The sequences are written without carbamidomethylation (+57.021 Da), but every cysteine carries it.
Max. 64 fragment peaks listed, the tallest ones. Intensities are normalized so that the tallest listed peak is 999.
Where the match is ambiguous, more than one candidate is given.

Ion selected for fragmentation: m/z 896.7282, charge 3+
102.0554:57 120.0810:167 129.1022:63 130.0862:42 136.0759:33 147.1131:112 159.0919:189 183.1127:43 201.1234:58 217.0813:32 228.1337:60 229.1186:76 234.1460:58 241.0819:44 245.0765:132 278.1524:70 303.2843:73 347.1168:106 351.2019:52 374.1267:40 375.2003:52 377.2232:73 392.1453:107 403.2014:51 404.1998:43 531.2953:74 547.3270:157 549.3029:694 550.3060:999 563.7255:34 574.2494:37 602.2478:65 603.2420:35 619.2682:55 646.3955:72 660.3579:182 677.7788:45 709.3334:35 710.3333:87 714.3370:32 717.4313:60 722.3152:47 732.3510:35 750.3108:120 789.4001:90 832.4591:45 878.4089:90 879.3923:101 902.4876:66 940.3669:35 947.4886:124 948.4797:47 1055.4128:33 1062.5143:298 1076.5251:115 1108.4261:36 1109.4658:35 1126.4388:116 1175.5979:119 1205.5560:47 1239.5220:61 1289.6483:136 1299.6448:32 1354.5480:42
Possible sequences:
#1 LDWGEDHDSALDEEEDDAVGLVMK | 0.99
Mods: none; Calculated monoisotopic mass: 2687.1545 Da; Mass error: +3.1 ppm; Share of listed intensity explained: 28%; Bonds covered: 15 of 23; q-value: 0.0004; Protein match: DmX-like protein 2 (DMXL2, Q8TDJ6); Residues: 1976-1999; Measured neutral mass: 2687.163 Da; Peptide ends: one end was not made by the enzyme; Residues the ladder does not order: L1-D2, W3-S9, G20-L21
Fragment matches:
102.0554: E immonium
129.1022: y1-H2O
130.0862: y1-NH3
147.1131: y1
159.0919: W immonium
201.1234: a2
228.1337: int AVG
229.1186: b2
278.1524: y2
377.2232: y3
547.3270: y5
563.7255: b10(2+)
646.3955: y6
677.7788: b12(2+)
717.4313: y7
832.4591: y8
947.4886: y9
1055.4128: b9
1076.5251: y10
1108.4261: b10-H2O
1126.4388: b10
1205.5560: y11
1239.5220: b11
1354.5480: b12

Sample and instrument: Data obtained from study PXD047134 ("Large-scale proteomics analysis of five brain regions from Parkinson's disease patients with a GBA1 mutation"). Biological source: Homo sapiens. Enzymatic digestion was performed using trypsin. Instrument and fragmentation method: Q Exactive HF, HCD.